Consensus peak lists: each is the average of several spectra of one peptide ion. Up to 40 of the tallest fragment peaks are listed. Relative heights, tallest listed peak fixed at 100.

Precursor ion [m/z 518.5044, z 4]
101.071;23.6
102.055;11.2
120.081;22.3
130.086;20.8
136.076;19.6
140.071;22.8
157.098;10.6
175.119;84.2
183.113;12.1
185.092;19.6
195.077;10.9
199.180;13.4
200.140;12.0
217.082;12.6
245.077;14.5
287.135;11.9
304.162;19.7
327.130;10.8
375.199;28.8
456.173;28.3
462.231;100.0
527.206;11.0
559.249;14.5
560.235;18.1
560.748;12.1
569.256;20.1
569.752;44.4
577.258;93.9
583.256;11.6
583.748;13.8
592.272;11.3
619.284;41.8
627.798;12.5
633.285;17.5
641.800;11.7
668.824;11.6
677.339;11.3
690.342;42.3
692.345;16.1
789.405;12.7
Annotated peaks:
  462.231 y4
  577.258 y5
  175.119 y1
  690.342 y6
  375.199 y3
  101.071 a1
  304.162 y2
  560.235 y5-NH3
  559.249 y5-H2O
  789.405 y7
  217.082 TD internal
  287.135 y2-NH3
  102.055 imm(E)
  327.130 b3-H2O
Rank 1: QTDELTGLSSLVVLDSAER plus a potassium ion in place of a proton (+37.956 Da), site not determined
Probability: 0.90
From protein: DNA-directed RNA polymerase subunit beta' (rpoC, P0A8T7)
Location: 1049-1067

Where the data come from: Derived from Escherichia coli. How were the ions fragmented? By HCD.